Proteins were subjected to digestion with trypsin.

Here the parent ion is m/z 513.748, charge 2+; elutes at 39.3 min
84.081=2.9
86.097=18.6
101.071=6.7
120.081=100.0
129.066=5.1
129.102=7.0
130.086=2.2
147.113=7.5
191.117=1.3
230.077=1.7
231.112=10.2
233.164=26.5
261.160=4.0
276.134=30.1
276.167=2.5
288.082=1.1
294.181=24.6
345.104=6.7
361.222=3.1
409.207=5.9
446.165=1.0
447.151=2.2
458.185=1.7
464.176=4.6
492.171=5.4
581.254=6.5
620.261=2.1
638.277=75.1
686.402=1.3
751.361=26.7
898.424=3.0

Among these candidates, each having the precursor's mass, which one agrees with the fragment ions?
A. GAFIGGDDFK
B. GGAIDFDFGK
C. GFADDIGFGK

GAFIGGDDFK, listed as A. Matching b and y ions: 9 for A, 1 for B and 4 for C.

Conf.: confident
Peak assignments: 147.113 y1 | 294.181 y2 | 409.207 y3 | 581.254 y5 | 638.277 y6 | 751.361 y7 | 898.424 y8 | 129.066 b2 | 276.134 b3 | 129.102 y1-H2O | 130.086 y1-NH3 | 620.261 y6-H2O | 101.071 a2 | 230.077 internal GGD | 233.164 internal FI-CO | 261.160 internal FI | 288.082 internal GDD | 345.104 internal GGDD | 84.081 imm(K-NH3) | 86.097 imm(L/I) | 120.081 imm(F)